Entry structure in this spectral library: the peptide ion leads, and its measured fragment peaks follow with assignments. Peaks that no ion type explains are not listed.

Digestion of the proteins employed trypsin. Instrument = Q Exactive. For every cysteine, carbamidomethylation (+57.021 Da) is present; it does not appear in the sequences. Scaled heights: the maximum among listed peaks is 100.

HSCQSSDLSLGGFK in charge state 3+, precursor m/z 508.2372
	'802.273' '100' b7
	'608.338' '95' y6
	'408.222' '40' y4
	'721.418' '40' y7
	'521.311' '27' y5
	'513.185' '20' b4
	'582.206' '13' b5-H2O
	'385.126' '5' b3
	'225.098' '4' b2
	'485.193' '4' a4
	'291.608' '4' b5-H2O(2+)
	'294.180' '4' y2
	'351.202' '3' y3
	'257.097' '2' b4(2+)
	'120.081' '2' immonium F
	'129.102' '2' y1-H2O
	'147.113' '2' y1
	'228.135' '2' internal-LGG
	'110.071' '2' immonium H
Est. probability: 0.99

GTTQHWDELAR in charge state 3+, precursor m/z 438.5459
	'789.387' '100' y6
	'603.306' '31' y5
	'488.282' '27' y4
	'926.439' '21' y7
	'359.239' '11' y3
	'463.728' '7' y7(2+)
	'175.118' '5' y1
	'159.091' '4' immonium W
	'131.081' '4' a2
	'246.156' '3' y2
	'110.072' '3' immonium H
	'159.076' '2' b2
Est. probability: 0.99

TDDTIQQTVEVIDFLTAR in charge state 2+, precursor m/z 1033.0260
	'1519.810' '100' y13
	'1263.694' '91' y11
	'1063.577' '61' y9
	'1162.645' '54' y10
	'1392.753' '48' y12+i
	'1391.752' '36' y12
	'1373.734' '31' y12-H2O
	'934.534' '21' y8
	'835.465' '20' y7
	'607.356' '18' y5
	'722.382' '15' y6
	'415.145' '7' b4-H2O
	'433.156' '7' b4
	'528.230' '5' b5-H2O
	'751.404' '5' y13-H2O(2+)
	'546.241' '3' b5
	'332.109' '3' b3
	'518.245' '3' a5
	'674.303' '2' b6
	'460.288' '2' y4
	'656.294' '2' b6-H2O
	'347.203' '2' y3
	'217.082' '1' b2
	'314.099' '1' b3-H2O
Est. probability: 0.99

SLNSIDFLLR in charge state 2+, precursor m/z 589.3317
	'977.538' '100' y8
	'663.381' '60' y5
	'863.495' '49' y7
	'776.464' '30' y6
	'548.354' '27' y4
	'960.514' '26' y8-NH3
	'173.128' '17' a2
	'201.123' '5' b2
	'384.187' '3' b4-H2O
	'401.286' '3' y3
	'315.166' '2' b3
	'288.202' '2' y2
	'402.197' '2' b4
	'175.119' '2' y1
	'202.082' '2' internal-NS
	'297.155' '2' b3-H2O
	'480.265' '1' y8-H2O(2+)
	'86.097' '1' immonium L/I
	'376.185' '1' internal-IDF
Est. probability: 0.99

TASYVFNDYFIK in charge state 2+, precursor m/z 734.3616
	'946.464' '100' y7
	'1045.537' '61' y8
	'1295.616' '26' y10
	'799.397' '18' y6
	'1208.581' '12' y9
	'570.330' '8' y4
	'223.108' '5' internal-SY-CO
	'685.356' '5' y5
	'251.102' '4' internal-SY
	'540.210' '4' internal-FNDY
	'173.092' '4' b2
	'145.097' '3' a2
	'407.267' '3' y3
	'1028.528' '3' y8-NH3
	'242.114' '3' b3-H2O
	'405.177' '3' b4-H2O
	'136.076' '2' immonium Y
	'260.123' '2' b3
	'393.141' '2' internal-NDY
	'504.241' '1' b5-H2O
	'260.198' '1' y2
	'350.173' '1' internal-SYV
Est. probability: 0.99

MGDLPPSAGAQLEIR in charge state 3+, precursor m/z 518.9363
	'786.445' '100' y7
	'857.480' '50' y8
	'944.517' '43' y9
	'658.385' '39' y5
	'1041.558' '39' y10
	'530.330' '37' y4
	'569.815' '23' y11(2+)
	'729.426' '18' y6
	'641.363' '17' y5-NH3
	'417.245' '13' y3
	'288.203' '11' y2
	'304.096' '10' b3
	'1023.569' '10' y10-H2O
	'389.185' '8' a4
	'514.234' '6' b5
	'560.806' '6' y11-H2O(2+)
	'698.316' '5' b7
	'521.291' '4' y10(2+)
	'417.182' '4' b4
	'320.692' '4' y5-H2O(2+)
	'680.305' '4' b7-H2O
	'175.118' '2' y1
Est. probability: 0.99